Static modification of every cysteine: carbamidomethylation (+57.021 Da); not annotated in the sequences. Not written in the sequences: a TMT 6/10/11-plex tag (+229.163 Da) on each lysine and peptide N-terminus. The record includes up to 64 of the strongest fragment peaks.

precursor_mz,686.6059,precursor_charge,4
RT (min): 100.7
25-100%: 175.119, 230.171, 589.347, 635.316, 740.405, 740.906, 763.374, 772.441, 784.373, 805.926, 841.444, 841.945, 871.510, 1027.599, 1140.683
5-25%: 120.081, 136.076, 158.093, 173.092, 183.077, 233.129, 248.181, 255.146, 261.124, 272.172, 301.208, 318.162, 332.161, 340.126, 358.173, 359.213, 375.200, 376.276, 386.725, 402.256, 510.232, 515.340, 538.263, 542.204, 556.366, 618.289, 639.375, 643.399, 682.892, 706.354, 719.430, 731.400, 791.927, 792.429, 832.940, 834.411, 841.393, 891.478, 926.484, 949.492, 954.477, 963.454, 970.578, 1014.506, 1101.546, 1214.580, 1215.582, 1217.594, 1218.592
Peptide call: ATLQEVVGLHSDMAVEAGAPYAER [99%]
Molecular formula: C116[13C]4H192N31[15N]O39S; Mass error: +3.5 ppm; Matched intensity: 71%; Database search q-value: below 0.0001; Protein match: Immunoglobulin superfamily member 8 (Igsf8, A0A0R4J117); Protein's organism: Mus musculus; Observed mass: 2742.394 Da
Matched peaks:
- 175.12: y(1)
- 375.20: y(3)
- 538.26: y(4)
- 635.32: y(5)
- 318.16: y(5)^2
- 706.35: y(6)
- 763.37: y(7)
- 834.41: y(8)
- 963.45: y(9)
- 301.21: b(1)
- 402.26: b(2)
- 515.34: b(3)
- 643.40: b(4)
- 772.44: b(5)
- 871.51: b(6)
- 970.58: b(7)
- 1027.60: b(8)
- 1140.68: b(9)
- 639.38: b(10)^2
- 682.89: b(11)^2
- 740.41: b(12)^2
- 805.93: b(13)^2
- 841.44: b(14)^2
- 158.09: y(1)-17
- 358.17: y(3)-17
- 261.12: y(4)-17^2
- 618.29: y(5)-17
- 731.40: b(12)-18^2
- 332.16: internal-APY
- 340.13: internal-HSD
- 136.08: Y immonium
- 230.17: cleaved tag
- 740.91: b(12)^2 iso1
- 841.95: b(14)^2 iso1

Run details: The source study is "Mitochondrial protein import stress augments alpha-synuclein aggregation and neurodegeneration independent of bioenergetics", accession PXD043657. Sample source (organism): Mus musculus. Triton X-100 insoluble spinal cord fraction, EasyPep trypsin/Lys-C digestion, TMT labelling, pooled, high-pH reversed-phase fractionation into 8 fractions, 135 min nanoLC gradient, Orbitrap Fusion Lumos, MS2 at 50k resolution. Enzyme used for proteolysis: trypsin. The mass spectrometer used for acquisition was Orbitrap Fusion Lumos.